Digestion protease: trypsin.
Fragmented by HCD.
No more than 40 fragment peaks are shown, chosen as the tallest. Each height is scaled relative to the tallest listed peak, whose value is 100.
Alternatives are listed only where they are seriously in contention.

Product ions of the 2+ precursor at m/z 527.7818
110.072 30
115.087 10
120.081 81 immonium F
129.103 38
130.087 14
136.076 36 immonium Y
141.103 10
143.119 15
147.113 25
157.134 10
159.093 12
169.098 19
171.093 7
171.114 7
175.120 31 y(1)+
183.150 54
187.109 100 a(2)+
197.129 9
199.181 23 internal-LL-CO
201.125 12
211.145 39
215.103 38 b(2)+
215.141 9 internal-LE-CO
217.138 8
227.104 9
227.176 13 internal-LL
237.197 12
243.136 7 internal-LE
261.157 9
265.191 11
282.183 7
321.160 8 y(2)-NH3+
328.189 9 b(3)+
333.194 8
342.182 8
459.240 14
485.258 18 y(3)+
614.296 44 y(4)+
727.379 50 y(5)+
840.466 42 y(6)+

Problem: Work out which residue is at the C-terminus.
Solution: Arginine, written R.

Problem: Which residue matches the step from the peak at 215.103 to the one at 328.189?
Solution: The gap amounts to 113.086; the matching residue is leucine or isoleucine (L/I) at residue mass 113.084.

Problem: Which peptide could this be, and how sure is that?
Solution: DVLLEFYR
Estimated confidence: 99%

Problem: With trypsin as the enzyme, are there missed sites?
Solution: There are none.